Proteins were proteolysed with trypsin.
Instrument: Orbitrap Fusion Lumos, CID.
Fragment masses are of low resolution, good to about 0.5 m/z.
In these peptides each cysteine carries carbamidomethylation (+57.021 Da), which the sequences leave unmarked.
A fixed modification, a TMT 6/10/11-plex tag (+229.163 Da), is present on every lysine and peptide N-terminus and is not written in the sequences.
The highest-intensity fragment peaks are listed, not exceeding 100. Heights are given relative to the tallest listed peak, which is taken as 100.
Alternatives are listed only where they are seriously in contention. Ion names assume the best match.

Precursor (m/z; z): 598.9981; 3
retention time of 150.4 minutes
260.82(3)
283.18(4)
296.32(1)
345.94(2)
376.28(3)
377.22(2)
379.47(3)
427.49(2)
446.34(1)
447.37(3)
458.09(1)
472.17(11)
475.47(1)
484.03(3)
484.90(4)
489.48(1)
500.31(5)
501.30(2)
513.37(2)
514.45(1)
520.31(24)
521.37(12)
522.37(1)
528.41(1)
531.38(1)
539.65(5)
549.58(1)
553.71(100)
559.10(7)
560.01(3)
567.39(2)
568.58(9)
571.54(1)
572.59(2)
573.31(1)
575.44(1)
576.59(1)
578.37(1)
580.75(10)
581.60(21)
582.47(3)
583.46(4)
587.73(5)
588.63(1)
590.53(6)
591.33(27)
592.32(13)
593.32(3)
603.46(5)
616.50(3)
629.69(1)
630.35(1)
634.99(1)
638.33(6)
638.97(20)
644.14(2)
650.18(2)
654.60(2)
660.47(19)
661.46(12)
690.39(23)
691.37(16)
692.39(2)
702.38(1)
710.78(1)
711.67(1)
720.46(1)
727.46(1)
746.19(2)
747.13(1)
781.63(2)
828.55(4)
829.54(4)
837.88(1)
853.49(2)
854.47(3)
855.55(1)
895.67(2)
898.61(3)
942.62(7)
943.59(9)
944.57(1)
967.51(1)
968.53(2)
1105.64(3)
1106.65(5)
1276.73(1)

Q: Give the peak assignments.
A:
520.31,y4
260.82,y4++
591.33,y5
690.39,y6
853.49,y7
427.49,y7++
568.58,y10++
513.37,b3
660.47,b4
828.55,b6
942.62,b7
472.17,b7++
1105.64,b8
553.71,b8++
638.33,b10++
592.32,y5 isotope

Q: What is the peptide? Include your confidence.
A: LGLFPANYVAPM[+15.9949]TR
Confidence: 0.99
Runners-up: -

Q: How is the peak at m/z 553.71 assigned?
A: m/z 553.71: b8++, the first 8 residues (LGLFPANY), charge 2+.

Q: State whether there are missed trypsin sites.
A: Missed sites: 0.